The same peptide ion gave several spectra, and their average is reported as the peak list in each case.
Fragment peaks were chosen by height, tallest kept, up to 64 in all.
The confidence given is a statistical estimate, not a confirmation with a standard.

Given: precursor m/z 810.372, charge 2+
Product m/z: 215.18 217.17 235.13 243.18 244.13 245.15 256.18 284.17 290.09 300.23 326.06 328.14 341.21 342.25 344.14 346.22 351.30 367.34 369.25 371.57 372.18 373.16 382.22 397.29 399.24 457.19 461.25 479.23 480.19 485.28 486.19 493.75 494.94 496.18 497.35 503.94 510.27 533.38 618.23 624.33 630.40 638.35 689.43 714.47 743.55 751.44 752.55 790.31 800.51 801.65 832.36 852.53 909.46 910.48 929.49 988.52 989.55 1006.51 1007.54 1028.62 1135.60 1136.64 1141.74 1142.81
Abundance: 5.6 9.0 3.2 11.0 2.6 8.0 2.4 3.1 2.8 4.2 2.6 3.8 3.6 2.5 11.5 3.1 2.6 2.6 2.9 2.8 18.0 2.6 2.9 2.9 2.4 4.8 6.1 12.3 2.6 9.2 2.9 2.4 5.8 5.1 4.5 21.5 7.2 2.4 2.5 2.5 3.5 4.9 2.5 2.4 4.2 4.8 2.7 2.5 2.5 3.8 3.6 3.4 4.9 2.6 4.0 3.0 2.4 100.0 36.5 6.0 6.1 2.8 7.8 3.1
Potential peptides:
1. C(pyrocam)DILEPGTLQGYDR 99%
Explained intensity: 58%
Protein: Glutamine synthetase (glnA, P0A9C5)
Protein positions: 90-103
Peak labels:
510.27 y4
638.35 y5
751.44 y6
852.53 y7
909.46 y8
1006.51 y9
503.94 y9^2+
1135.60 y10
372.18 b3
485.28 b4
988.52 y9-H2O
344.14 a3
457.19 a4
373.16 b3 iso1
486.19 b4 iso1
752.55 y6 iso1
910.48 y8 iso1
1007.54 y9 iso1
1136.64 y10 iso1

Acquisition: Species of origin: Escherichia coli. Method used for fragmentation: HCD. Low-resolution MS/MS; allow 0.5 m/z on fragment masses.